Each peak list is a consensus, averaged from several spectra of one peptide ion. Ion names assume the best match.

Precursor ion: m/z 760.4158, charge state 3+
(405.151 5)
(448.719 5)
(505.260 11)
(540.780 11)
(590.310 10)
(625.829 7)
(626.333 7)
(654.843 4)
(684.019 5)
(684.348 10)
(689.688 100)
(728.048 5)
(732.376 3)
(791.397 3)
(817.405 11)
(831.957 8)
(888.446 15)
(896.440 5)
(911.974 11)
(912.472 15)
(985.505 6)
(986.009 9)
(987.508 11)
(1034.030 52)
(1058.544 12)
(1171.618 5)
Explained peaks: 817.405 y7, 888.446 y8, 987.508 y9, 1058.544 y10, 1171.618 y11, 654.843 y12^2, 831.957 y16^2, 911.974 y17^2, 985.505 y18^2, 1034.030 y19^2, 689.688 y19^3, 405.151 internal PFC[+57.0215], 912.472 y17^2+i, 986.009 y18^2+i
Potential peptides:
#1 VIPFC[+57.0215]GALIHLAVASNQAELR - very strong
Modified residues: carbamidomethylation on C5
Monoisotopic mass: 2278.2256 Da
Matched intensity: 76%
Bonds covered: 10 of 20

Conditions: Species: Zea mays. The peptide ions were fragmented by CID.